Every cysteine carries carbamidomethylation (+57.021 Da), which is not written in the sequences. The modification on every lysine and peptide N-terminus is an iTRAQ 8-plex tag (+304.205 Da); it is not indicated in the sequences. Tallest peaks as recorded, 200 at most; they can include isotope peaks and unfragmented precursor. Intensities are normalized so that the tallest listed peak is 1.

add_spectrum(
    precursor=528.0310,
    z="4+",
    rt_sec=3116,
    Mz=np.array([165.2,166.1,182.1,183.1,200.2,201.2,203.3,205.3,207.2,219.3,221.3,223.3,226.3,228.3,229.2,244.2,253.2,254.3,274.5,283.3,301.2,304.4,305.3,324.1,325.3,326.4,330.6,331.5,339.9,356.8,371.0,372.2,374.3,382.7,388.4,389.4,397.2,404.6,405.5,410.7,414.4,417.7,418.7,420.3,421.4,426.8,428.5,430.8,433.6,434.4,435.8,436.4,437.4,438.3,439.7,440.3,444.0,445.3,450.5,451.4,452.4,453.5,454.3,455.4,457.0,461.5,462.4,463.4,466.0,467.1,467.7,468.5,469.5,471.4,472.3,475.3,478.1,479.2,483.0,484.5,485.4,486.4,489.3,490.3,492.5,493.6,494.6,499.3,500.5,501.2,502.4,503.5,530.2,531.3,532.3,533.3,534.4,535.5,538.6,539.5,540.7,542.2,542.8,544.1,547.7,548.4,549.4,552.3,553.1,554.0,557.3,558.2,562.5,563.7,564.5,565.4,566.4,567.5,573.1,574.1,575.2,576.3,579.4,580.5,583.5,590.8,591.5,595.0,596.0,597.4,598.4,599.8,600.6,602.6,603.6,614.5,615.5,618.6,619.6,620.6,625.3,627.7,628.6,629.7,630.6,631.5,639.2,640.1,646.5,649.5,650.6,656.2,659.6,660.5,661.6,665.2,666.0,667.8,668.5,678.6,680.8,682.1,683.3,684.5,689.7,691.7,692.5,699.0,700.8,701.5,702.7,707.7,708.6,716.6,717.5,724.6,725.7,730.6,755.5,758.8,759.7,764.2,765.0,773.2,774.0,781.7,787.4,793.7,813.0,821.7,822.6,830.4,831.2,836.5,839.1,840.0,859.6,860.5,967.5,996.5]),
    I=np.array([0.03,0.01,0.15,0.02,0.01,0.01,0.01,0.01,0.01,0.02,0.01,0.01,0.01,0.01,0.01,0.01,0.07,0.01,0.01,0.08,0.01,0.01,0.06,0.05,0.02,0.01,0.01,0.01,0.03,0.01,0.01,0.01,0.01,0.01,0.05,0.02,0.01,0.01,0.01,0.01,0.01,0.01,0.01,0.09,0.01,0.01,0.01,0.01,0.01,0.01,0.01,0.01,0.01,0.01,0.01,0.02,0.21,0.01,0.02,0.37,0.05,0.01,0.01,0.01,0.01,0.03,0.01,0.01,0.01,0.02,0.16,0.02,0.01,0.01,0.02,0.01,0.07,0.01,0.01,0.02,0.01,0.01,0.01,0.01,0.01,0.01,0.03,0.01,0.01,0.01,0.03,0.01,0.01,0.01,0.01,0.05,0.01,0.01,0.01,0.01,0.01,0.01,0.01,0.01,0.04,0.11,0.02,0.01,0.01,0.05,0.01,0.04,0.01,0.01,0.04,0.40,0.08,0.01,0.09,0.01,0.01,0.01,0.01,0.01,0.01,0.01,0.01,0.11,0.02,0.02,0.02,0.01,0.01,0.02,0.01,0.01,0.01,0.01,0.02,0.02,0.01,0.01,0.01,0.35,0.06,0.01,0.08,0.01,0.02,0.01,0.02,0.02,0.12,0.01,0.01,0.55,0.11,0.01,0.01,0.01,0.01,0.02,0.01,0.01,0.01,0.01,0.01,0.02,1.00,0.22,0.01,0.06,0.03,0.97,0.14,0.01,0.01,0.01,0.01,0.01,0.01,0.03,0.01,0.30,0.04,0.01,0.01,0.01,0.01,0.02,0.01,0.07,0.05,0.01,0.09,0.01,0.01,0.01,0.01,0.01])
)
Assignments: 451.4 [y(1) +K] | 565.4 [y(2) +N] | 283.3 [y(2)++] | 339.9 [y(3)++ +L] | 461.5 [y(5)++ +EN] | 420.3 [b(1) +D] | 533.3 [b(2) +L] | 595.0 [b(7)++] | 659.6 [b(8)++ +E] | 716.6 [b(9)++ +N] | 773.2 [b(10)++ +L] | 548.4 [y(2)-NH3] | 421.4 [b(1) iso1] | 452.4 [y(1) iso1] | 534.4 [b(2) iso1] | 549.4 [y(2)-NH3 iso1] | 566.4 [y(2) iso1]
ID: DLIM[Oxidation]HEEENLNK
Estimated probability: 0.99
Chemical formula: C76[13C]14H149N23[15N]2O30S | Calculated mass: 2108.1033 Da | Mass error: -4.0 ppm | Matched intensity: 34% | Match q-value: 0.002 | Protein match: Nesprin-2 (Syne2, A0A8I5ZNW6) | Position in protein: 5509-5520 | Precursor neutral mass: 2108.095 Da | Residues whose order the peaks leave open: I3-E7

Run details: Biological source: Rattus rattus. Digest: trypsin. Spectra were recorded on LTQ Orbitrap Velos using CID fragmentation. The fragment scans are low resolution (about ±0.5 m/z).